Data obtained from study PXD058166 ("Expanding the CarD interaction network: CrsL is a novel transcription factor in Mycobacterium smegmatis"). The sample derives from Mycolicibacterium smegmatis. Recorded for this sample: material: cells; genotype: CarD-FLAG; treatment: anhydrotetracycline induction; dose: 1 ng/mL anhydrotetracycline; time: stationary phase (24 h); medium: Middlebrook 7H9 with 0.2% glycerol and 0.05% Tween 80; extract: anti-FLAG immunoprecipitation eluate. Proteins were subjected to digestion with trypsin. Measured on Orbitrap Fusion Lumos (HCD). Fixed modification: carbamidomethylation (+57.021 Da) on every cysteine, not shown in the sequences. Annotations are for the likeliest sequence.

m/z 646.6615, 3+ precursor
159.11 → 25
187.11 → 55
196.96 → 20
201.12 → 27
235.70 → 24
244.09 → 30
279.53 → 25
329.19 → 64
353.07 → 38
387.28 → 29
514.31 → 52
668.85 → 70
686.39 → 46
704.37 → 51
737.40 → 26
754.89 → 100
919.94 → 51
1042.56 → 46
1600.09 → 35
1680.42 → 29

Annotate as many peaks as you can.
{"159.11": "a2", "187.11": "b2", "244.09": "int DQ", "329.19": "y3", "514.31": "y5", "668.85": "y12^2", "686.39": "y7", "704.37": "y13^2", "754.89": "y14^2", "919.94": "y17^2", "1042.56": "y10"}

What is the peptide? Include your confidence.
VSDQTAFFNLEATGKPGR
Chance of being right: 0.99

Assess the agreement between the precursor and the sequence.
The calculated value is m/z 646.6620, and the resulting error is -0.8 ppm.